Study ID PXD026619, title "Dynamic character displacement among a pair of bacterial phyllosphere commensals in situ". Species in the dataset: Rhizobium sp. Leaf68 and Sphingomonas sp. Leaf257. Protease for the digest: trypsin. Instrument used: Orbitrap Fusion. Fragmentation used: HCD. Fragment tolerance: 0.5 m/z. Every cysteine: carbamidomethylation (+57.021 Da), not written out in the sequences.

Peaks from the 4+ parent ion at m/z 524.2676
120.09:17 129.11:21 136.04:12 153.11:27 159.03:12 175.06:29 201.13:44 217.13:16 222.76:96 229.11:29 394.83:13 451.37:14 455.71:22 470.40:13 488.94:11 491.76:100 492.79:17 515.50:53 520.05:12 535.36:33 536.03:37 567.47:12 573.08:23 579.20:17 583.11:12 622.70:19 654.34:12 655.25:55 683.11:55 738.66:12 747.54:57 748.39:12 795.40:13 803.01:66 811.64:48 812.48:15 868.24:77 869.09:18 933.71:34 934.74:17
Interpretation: MPMLQEGYDKLTQDLRR
Match probability: 99%
Modifications: none
Elemental formula: C89H148N26O28S2
Calculated monoisotopic mass: 2093.0398 Da
Precursor error: +0.7 ppm
Bond coverage: 12 of 16
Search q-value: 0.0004
Source protein: Transcription elongation factor GreA (greA, A0ABU5LNF1)
Location: 7-23
Measured neutral mass: 2093.041 Da
Order not fixed by the main ion series: G7-Y8, T12-D14, L15-R16
Peak labels: 175.06 is y1; 222.76 is y3^2; 394.83 is y6^2; 451.37 is y7^2; 515.50 is y8^2; 573.08 is y9^2; 683.11 is y11^2; 455.71 is y11^3; 747.54 is y12^2; 811.64 is y13^2; 868.24 is y14^2; 579.20 is y14^3; 933.71 is y15^2; 622.70 is y15^3; 655.25 is y16^3; 229.11 is b2; 201.13 is a2; 520.05 is parent-H2O^4; 136.04 is imm(Y)